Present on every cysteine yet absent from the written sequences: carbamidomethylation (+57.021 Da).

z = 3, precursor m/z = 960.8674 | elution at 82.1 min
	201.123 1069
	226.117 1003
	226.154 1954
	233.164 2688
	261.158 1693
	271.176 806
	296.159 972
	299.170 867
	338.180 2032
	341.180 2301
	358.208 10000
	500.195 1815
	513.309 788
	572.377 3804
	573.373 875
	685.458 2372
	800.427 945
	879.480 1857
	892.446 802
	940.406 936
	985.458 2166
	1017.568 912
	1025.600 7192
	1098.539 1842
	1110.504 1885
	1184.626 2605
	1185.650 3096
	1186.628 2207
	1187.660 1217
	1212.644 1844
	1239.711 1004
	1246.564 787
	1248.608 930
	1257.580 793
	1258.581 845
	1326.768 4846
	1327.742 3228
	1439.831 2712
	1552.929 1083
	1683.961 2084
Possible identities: {"SVK[Carbamyl]VPTDADQLMLLSTLPQDLPSLKK": "40%"}
Neutral mass: 2879.580 Da
Peak annotations: 358.208: b3; 1025.600: y9; 1326.768: y12; 572.377: y5; 1439.831: y13; 685.458: y6; 341.180: b3-NH3; 1683.961: y15; 1212.644: y22 2+; 500.195: PTDAD internal; 1552.929: y14; 201.123: LS internal; 1239.711: y11; 226.117: PQ internal; 271.176: VK[Carbamyl] internal; 513.309: y9 2+

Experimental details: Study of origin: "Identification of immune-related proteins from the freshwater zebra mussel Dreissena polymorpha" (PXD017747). organism=Dreissena polymorpha. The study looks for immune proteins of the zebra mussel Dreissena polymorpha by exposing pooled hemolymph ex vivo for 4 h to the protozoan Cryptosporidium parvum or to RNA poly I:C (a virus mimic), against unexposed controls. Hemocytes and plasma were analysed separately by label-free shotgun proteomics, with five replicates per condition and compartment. Digestion enzyme: trypsin. Spectra from Q Exactive HF.